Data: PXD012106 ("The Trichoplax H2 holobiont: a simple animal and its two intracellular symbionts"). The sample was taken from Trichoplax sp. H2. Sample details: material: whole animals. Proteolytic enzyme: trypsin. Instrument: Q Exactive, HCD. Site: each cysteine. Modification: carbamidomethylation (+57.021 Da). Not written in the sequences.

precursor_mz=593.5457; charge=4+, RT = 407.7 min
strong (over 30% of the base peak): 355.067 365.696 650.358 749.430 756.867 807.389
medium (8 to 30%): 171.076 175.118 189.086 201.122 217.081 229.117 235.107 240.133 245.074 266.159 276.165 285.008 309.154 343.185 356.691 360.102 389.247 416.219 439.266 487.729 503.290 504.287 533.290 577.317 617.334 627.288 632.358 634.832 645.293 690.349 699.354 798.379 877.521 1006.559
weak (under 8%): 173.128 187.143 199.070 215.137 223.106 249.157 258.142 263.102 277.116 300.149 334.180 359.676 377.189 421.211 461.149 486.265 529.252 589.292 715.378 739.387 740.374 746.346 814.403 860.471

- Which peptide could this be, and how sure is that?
  HKESYLTDEDFEKVFNITR
How sure: firm
Next best: none in contention

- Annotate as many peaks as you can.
  175.12: y1
187.14: internal-LT-CO
189.09: internal-ES-CO
199.07: internal-ES-H2O
215.14: internal-LT
217.08: internal-ES
235.11: internal-DF-CO
240.13: internal-KE-H2O
245.07: internal-DE
258.14: internal-KE
263.10: internal-DF
266.16: b2
276.17: y2
277.12: internal-FE
360.10: internal-DED
377.19: b3-H2O
389.25: y3
421.21: b7-H2O²⁺
439.27: y7²⁺
461.15: internal-TDED
486.27: y4-NH3
487.73: b8²⁺
503.29: y4
577.32: y9²⁺
627.29: b5-H2O
634.83: y10²⁺
645.29: b5
650.36: y5
690.35: y11-H2O²⁺
699.35: y11²⁺
740.37: b6-H2O
749.43: y6
756.87: y12²⁺
798.38: y13-H2O²⁺
807.39: y13²⁺
877.52: y7
1006.56: y8